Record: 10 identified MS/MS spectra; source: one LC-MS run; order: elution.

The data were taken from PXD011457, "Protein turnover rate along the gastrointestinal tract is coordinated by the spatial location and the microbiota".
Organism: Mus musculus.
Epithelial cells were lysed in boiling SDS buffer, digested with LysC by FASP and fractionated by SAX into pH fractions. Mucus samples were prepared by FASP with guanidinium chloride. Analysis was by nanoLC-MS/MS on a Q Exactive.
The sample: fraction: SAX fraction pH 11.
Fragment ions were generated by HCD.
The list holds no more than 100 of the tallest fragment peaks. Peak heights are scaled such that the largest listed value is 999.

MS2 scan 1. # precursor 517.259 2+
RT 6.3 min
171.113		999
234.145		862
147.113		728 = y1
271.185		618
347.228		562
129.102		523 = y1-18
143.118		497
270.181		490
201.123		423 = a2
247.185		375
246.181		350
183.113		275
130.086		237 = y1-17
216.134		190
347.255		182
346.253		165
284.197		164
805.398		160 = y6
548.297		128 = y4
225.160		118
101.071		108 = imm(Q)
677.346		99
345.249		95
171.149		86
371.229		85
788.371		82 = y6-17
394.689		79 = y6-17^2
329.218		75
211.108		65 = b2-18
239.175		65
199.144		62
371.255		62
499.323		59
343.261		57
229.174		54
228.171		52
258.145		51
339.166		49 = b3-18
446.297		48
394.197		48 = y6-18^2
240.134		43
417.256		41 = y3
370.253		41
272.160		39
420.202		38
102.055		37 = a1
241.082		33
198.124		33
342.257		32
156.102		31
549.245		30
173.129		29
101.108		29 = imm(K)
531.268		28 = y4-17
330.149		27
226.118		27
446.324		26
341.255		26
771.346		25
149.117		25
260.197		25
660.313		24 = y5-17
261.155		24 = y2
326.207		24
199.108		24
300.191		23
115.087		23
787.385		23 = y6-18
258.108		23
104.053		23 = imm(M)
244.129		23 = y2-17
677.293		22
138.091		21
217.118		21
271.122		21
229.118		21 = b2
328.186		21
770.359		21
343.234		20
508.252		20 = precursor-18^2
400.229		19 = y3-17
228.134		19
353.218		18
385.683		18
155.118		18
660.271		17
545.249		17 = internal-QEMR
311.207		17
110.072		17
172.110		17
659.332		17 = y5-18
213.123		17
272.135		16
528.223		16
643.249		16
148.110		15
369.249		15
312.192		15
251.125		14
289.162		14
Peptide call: EVQEMRNK
Assignment confidence: 0.99
Mods: none

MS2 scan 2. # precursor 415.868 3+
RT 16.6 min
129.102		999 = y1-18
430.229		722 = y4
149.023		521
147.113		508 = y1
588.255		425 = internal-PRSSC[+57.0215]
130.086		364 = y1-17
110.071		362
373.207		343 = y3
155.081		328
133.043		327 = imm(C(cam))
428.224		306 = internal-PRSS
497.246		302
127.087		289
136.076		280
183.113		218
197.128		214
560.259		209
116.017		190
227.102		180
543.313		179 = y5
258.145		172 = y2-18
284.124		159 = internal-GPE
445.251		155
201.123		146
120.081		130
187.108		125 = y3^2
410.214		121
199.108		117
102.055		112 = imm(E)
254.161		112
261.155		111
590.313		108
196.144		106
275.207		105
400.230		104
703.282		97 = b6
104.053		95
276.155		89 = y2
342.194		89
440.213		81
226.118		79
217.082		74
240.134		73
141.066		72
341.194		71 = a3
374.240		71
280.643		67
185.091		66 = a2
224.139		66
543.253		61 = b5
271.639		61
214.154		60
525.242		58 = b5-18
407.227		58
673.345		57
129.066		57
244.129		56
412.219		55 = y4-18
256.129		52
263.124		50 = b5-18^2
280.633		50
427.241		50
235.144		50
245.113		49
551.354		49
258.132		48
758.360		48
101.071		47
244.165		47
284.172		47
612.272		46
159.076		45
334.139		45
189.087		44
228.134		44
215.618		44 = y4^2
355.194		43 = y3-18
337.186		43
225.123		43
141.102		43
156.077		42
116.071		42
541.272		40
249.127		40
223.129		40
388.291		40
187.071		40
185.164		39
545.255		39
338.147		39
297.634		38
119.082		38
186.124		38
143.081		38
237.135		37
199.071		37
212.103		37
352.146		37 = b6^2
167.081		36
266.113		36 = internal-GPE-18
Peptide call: DPRSSC[+57.0215]LGPEK
Assignment confidence: 0.99
Mods: carbamidomethylation on C6

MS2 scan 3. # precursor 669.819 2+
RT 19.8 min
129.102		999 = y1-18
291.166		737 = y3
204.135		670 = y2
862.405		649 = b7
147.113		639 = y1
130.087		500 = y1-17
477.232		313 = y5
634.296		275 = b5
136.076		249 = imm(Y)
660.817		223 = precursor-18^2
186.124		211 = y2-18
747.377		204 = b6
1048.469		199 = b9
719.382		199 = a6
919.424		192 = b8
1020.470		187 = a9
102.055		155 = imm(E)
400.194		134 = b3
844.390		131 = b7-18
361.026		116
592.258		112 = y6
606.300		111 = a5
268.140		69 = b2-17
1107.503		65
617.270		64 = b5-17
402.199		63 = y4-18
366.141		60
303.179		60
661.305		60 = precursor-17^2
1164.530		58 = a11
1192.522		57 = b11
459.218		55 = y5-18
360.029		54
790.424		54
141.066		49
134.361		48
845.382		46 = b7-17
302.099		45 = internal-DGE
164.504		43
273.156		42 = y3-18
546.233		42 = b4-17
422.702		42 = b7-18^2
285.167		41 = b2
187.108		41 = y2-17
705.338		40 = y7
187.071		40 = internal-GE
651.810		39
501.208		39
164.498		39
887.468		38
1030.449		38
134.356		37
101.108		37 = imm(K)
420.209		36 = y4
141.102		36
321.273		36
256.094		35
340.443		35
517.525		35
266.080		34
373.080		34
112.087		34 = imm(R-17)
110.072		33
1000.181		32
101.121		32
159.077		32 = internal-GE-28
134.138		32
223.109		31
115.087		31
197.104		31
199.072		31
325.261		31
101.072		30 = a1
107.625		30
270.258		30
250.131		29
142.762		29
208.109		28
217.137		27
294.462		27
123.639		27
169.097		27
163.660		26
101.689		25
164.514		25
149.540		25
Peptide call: QRDYALDGESGK
Assignment confidence: 0.99
Mods: none

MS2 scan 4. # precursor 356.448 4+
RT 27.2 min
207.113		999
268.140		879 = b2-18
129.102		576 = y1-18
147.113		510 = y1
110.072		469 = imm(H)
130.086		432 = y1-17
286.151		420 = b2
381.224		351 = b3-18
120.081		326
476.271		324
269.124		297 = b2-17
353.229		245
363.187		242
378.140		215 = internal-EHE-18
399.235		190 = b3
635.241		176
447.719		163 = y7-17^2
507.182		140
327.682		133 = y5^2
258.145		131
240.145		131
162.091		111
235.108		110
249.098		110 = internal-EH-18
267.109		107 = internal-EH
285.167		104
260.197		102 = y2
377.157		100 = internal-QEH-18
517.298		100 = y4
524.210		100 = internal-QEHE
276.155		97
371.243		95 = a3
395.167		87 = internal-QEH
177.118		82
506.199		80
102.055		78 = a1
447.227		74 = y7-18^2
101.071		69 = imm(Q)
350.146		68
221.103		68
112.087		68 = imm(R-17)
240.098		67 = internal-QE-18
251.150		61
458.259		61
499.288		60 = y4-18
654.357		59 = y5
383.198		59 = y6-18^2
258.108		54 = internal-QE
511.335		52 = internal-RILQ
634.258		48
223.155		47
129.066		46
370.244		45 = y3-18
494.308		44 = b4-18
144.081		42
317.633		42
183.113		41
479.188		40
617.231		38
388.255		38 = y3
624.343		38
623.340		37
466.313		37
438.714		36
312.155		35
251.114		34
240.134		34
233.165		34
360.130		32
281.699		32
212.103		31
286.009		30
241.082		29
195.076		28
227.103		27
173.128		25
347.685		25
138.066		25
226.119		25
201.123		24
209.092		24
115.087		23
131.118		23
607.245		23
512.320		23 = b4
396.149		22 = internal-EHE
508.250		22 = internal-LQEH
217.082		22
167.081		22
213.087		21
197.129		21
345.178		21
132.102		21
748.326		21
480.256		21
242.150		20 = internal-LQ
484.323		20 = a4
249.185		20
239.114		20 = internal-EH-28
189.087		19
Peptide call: ERILQEHEQIK
Assignment confidence: 0.99
Mods: none

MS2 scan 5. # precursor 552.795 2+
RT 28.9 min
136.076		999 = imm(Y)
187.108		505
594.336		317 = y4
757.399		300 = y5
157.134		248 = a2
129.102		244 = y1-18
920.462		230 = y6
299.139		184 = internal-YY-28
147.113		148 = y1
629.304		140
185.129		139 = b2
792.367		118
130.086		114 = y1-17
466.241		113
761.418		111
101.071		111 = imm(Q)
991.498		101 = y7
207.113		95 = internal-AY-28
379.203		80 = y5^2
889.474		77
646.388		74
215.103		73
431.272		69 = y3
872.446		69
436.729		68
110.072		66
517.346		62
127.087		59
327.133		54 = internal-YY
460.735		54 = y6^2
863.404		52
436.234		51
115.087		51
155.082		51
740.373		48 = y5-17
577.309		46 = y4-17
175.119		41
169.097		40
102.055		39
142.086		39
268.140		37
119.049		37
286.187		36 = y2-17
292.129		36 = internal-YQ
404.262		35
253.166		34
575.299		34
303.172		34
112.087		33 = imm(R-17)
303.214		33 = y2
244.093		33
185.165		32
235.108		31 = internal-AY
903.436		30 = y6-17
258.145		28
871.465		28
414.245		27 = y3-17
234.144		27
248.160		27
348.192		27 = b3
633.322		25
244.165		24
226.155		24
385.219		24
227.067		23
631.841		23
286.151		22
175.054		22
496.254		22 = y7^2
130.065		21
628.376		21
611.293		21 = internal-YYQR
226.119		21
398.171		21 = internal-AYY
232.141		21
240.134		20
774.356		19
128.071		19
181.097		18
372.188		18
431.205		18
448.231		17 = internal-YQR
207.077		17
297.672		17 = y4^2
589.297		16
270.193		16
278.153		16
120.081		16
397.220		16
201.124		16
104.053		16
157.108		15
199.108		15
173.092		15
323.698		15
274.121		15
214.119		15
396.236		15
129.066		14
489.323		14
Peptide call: LAYYYQRK
Assignment confidence: 0.99
Mods: none

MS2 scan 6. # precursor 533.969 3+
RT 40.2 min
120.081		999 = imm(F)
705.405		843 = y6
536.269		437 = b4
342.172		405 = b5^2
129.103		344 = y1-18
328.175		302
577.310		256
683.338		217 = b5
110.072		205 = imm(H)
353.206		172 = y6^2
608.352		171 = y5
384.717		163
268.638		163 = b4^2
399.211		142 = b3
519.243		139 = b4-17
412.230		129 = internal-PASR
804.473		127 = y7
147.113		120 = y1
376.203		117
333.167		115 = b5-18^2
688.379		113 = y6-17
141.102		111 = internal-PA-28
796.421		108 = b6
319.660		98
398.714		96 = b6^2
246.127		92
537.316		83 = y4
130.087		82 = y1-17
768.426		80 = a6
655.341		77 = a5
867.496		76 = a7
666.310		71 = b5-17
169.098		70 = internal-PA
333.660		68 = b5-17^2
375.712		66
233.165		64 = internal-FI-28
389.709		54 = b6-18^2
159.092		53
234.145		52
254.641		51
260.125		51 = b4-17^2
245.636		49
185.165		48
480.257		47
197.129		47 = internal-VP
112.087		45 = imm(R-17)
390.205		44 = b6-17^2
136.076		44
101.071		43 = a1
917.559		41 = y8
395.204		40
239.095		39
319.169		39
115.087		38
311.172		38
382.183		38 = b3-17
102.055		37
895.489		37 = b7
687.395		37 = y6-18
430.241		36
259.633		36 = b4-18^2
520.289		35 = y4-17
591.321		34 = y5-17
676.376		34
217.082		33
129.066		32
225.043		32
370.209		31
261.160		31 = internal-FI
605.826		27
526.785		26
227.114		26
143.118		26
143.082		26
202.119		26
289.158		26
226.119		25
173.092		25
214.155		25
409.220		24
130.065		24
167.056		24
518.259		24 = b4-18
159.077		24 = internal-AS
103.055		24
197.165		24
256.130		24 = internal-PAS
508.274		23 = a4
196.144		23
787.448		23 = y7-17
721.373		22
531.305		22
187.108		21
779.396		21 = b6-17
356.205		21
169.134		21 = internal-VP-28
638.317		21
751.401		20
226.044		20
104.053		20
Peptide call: QNRHFIVPASRFK
Assignment confidence: 0.99
Mods: none

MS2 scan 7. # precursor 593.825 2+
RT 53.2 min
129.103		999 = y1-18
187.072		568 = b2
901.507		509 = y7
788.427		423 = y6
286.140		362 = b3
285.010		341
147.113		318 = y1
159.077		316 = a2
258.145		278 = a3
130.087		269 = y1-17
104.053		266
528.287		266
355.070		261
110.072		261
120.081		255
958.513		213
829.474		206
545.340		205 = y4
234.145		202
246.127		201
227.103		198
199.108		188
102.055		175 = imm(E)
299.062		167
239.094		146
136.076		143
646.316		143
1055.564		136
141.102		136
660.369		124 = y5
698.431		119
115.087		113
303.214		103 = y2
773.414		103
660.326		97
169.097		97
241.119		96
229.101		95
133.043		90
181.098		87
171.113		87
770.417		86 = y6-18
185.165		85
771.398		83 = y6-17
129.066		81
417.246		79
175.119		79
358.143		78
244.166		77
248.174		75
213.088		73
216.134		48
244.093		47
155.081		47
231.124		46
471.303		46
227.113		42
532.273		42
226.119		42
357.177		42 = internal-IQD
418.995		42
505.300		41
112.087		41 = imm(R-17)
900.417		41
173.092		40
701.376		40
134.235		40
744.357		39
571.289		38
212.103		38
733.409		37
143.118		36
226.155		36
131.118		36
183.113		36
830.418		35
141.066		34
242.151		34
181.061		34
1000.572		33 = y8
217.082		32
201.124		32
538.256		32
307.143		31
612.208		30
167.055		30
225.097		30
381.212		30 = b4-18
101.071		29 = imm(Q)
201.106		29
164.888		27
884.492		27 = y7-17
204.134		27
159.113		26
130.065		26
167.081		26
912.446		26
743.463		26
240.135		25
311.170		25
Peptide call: DAVIQDLERK
Assignment confidence: 0.99
Mods: none

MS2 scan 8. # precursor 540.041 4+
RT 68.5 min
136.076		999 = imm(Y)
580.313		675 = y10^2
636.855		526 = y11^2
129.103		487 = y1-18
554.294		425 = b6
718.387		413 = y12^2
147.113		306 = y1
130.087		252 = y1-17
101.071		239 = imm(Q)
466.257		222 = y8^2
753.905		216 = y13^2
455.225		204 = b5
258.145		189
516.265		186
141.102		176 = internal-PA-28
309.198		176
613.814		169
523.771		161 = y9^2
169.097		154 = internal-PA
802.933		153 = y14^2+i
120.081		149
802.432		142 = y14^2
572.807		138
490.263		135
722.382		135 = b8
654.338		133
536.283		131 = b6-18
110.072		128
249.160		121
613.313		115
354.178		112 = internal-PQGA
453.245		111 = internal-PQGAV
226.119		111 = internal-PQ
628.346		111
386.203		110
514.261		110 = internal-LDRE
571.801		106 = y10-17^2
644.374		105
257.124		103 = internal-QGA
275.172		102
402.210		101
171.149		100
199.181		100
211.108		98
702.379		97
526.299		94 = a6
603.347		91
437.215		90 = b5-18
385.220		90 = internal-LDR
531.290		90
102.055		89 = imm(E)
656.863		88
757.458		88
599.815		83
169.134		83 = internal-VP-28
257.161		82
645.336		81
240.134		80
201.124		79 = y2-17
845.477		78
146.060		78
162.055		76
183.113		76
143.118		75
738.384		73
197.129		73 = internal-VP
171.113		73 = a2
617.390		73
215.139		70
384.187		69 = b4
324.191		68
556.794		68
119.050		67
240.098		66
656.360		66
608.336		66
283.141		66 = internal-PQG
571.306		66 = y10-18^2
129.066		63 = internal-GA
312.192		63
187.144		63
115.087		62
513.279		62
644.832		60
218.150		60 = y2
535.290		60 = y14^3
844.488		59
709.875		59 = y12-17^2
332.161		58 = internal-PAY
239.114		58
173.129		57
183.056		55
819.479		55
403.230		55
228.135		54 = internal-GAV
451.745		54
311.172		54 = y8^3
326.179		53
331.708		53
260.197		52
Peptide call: TPQGAVPAYLLDREGQSRAK
Assignment confidence: 0.99
Mods: none

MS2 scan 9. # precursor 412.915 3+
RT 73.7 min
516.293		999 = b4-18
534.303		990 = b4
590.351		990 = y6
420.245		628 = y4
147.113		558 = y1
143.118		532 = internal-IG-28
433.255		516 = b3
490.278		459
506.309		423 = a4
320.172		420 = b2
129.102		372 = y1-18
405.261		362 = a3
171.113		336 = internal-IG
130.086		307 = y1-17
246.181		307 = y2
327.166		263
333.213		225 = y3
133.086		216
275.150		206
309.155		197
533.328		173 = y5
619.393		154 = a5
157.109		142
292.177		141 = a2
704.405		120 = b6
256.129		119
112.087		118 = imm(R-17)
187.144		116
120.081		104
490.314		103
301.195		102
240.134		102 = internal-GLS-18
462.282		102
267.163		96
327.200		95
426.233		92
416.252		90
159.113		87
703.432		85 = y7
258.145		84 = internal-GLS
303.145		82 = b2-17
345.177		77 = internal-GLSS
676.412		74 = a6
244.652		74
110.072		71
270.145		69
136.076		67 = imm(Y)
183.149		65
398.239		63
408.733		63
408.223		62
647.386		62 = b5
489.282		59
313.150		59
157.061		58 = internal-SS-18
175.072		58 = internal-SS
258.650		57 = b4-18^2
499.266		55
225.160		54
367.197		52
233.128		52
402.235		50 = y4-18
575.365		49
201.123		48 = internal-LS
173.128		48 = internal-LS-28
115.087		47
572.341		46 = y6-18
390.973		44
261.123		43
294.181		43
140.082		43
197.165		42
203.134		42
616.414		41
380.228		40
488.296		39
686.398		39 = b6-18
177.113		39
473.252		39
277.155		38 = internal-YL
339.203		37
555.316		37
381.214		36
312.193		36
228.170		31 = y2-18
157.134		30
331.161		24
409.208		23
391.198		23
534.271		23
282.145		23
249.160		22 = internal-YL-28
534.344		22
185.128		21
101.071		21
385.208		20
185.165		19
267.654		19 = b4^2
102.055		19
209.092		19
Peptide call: RYLTIGLSSVK
Assignment confidence: 0.99
Mods: none

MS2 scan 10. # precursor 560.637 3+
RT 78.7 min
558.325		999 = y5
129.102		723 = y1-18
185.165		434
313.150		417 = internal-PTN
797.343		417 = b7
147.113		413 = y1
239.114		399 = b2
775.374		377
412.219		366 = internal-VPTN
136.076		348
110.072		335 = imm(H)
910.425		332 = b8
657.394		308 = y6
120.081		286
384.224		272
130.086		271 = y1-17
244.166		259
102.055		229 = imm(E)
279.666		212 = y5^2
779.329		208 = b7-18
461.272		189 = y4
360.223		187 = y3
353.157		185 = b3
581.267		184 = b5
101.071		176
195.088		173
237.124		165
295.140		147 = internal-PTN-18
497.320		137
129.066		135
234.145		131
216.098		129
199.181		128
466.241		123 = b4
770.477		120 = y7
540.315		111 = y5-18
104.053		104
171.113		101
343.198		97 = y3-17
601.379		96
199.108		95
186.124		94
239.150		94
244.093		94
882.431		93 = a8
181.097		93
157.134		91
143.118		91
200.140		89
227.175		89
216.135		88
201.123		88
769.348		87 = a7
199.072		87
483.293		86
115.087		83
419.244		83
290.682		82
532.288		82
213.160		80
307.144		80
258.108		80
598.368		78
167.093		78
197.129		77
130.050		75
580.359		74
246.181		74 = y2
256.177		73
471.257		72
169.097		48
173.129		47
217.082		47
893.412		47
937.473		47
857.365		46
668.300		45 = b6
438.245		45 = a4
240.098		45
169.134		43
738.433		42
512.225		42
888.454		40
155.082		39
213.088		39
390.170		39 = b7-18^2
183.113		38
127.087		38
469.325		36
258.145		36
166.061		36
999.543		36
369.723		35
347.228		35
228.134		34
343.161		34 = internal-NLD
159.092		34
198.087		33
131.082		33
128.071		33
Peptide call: THNLDSELIVPTNVK
Assignment confidence: 0.99
Mods: none